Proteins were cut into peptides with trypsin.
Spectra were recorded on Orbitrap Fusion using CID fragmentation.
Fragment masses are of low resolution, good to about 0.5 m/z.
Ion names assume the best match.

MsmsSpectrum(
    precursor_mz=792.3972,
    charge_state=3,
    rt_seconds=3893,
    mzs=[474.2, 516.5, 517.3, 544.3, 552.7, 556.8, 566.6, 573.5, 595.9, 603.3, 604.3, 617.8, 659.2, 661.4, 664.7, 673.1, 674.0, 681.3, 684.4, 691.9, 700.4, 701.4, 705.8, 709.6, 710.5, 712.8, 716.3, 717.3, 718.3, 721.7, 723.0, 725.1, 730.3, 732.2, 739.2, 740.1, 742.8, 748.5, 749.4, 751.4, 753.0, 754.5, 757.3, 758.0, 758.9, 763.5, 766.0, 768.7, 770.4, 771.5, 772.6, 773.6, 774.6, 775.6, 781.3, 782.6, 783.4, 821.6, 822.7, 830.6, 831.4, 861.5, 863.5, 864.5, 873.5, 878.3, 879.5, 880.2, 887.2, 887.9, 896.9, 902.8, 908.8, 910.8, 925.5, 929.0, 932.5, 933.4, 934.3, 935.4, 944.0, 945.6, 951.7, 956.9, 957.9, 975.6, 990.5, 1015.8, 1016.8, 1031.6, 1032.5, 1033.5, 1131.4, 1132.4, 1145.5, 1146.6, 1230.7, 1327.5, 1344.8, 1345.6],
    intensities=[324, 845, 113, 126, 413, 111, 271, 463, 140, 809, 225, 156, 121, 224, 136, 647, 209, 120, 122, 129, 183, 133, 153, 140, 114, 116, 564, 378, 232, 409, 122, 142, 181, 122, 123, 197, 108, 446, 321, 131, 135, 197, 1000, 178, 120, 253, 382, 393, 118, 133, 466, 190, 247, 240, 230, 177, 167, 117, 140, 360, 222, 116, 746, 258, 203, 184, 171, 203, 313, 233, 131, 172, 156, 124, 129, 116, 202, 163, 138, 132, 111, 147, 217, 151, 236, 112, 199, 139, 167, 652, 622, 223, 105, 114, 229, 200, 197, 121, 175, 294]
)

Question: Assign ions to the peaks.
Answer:
474.2 → y4
573.5 → y10++
603.3 → y5
604.3 → y5 M+1
673.1 → b12++
716.3 → y6
721.7 → b13++
757.3 → b14++
830.6 → b15++
863.5 → y7
864.5 → y7 M+1
887.2 → b16++
951.7 → b17++
1015.8 → b18++
1031.6 → y9
1145.5 → y10
1146.6 → y10 M+1
1230.7 → b11

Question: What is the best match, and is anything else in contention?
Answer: M[Oxidation]GWDSPVKDVVNPAFIEQNGR (0.98)

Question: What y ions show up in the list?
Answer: y4, y5, y6, y7, y9 and y10.

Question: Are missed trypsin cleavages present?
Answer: Missed sites: 1, after K8.